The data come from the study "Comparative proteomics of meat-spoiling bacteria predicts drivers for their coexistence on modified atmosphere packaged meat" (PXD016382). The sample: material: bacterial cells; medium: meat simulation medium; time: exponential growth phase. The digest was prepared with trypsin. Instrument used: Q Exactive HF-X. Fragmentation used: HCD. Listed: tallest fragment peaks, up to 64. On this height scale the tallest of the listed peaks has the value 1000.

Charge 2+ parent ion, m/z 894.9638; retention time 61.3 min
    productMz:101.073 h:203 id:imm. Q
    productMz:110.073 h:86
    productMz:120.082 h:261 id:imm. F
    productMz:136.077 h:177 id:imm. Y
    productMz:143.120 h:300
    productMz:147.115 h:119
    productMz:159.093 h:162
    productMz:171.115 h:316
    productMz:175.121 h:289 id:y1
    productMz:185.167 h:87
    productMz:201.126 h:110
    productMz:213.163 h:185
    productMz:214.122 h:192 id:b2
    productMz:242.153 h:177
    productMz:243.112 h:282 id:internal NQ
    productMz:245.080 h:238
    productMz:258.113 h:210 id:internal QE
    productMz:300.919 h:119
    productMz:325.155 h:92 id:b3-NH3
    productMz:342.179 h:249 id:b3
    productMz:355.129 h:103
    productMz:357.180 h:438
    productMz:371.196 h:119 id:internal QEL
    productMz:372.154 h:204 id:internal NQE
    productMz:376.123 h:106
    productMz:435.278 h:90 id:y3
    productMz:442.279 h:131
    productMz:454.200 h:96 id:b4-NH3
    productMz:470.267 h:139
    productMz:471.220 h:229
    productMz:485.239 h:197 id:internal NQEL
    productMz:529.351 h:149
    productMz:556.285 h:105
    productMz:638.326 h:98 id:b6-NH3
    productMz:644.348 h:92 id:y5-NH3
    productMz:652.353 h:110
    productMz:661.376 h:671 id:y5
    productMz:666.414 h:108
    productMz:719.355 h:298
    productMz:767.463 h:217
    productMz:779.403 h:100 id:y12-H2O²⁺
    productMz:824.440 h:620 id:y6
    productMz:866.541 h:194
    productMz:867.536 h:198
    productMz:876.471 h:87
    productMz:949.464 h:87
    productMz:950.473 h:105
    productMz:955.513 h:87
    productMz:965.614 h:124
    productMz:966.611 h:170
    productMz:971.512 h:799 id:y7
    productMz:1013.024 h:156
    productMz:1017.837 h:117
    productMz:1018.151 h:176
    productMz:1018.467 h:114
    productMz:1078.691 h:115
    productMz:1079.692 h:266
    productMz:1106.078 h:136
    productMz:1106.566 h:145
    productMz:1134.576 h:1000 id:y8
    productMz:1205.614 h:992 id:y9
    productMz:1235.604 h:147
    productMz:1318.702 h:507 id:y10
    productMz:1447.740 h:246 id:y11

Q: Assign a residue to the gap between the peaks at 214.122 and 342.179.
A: The residue matching the gap of 128.057 is glutamine (Q), residue mass 128.059.

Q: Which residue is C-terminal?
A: R (arginine).

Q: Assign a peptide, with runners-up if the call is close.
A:
1. VNQELAYFYPELFR (firm, 99%)

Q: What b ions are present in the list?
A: b2 and b3.

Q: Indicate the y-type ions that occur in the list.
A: y1, y3, y5, y6, y7, y8, y9, y10 and y11.